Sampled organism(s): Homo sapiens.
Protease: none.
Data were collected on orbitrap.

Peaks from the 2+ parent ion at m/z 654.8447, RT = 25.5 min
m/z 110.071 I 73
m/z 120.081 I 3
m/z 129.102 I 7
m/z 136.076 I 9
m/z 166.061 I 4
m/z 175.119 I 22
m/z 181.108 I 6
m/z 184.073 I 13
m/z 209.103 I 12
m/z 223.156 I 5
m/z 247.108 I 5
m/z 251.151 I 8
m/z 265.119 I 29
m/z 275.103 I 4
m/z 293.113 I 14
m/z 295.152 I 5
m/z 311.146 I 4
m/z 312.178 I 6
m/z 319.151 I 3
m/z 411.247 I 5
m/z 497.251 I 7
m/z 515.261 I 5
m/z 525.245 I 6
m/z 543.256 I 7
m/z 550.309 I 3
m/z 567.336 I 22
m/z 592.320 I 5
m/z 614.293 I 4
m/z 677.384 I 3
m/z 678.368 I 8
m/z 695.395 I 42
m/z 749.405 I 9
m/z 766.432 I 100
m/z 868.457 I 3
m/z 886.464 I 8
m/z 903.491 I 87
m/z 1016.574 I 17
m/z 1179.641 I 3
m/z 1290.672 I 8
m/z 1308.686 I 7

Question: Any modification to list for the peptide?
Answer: No, none.

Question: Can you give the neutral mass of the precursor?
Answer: Take the m/z, subtract 1.00728, multiply what remains by 2, and you get 1307.675 Da.

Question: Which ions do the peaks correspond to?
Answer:
110.07	Imm-H
136.08	Imm-Y
175.12	y1
181.11	int. HA-CO
209.10	int. HA
223.16	int. LH-CO
251.15	int. LH
265.12	a2
275.10	b2-H2O
293.11	b2
295.15	y2-NH3
312.18	y2
411.25	y3
515.26	a4
525.25	b4-H2O
543.26	b4
550.31	y5-NH3
567.34	y5
614.29	b5
678.37	y6-NH3
695.40	y6
749.41	y7-NH3
766.43	y7
886.46	y8-NH3
903.49	y8
1016.57	y9
1179.64	y10
1308.69	precursor

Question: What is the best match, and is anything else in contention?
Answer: EYLHAQGVVHR
Assignment confidence: 99%

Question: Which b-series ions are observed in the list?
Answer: b2, b4 and b5.

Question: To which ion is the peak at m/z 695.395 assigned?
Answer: m/z 695.395 is y6: the last 6 residues (QGVVHR), charge 1+.